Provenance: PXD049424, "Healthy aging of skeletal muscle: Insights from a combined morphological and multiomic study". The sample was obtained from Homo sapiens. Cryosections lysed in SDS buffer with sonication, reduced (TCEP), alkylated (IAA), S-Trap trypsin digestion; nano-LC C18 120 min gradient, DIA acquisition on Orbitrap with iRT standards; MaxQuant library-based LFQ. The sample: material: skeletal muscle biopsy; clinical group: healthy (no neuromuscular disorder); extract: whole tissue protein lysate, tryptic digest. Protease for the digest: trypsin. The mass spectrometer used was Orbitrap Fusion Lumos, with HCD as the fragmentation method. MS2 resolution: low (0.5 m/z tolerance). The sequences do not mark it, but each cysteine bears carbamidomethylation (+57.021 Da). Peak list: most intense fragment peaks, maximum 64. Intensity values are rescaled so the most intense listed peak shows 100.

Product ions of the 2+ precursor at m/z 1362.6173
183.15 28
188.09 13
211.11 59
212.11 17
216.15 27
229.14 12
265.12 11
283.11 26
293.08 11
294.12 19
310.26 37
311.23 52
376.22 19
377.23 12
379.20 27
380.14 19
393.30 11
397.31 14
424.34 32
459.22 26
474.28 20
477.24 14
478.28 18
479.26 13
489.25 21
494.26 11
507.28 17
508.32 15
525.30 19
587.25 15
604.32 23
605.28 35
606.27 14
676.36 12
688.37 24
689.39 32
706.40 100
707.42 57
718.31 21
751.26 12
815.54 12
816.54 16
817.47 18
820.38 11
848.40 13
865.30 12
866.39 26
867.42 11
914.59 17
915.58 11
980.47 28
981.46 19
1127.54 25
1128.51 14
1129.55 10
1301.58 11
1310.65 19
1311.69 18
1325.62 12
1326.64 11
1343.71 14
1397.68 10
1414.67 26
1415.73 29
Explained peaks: 283.11: y2, 397.31: y3, 706.40: y6, 1310.65: y11, 212.11: b2, 311.23: b3, 474.28: b4, 718.31: b6, 865.30: b7, 980.47: b8, 1127.54: b9, 1343.71: b11, 1414.67: b12, 265.12: y2-H2O, 379.20: y3-H2O, 478.28: y4-H2O, 688.37: y6-H2O, 689.39: y6-NH3, 817.47: y7-NH3, 294.12: b3-NH3, 848.40: b7-NH3, 1325.62: b11-H2O, 1397.68: b12-NH3, 707.42: y6 M+1, 981.46: b8 M+1, 1128.51: b9 M+1, 1311.69: y11 M+1, 1326.64: b11-H2O M+1, 1415.73: b12 M+1
Best candidate: NPVYEDFDFSEAPMFTQPLVNTY
Assignment confidence: firm, 99%
PTMs: none
Monoisotopic mass: 2723.2101 Da
Share of listed intensity explained: 52%
Bonds covered: 12 of 22
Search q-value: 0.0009
Protein's organism: Homo sapiens
Precursor neutral mass: 2723.220 Da
Specificity: one end was not made by the enzyme
Residues the ladder does not order: N1-P2, E5-D6, S10-E11, P13-Q17, P18-V20, T22-Y23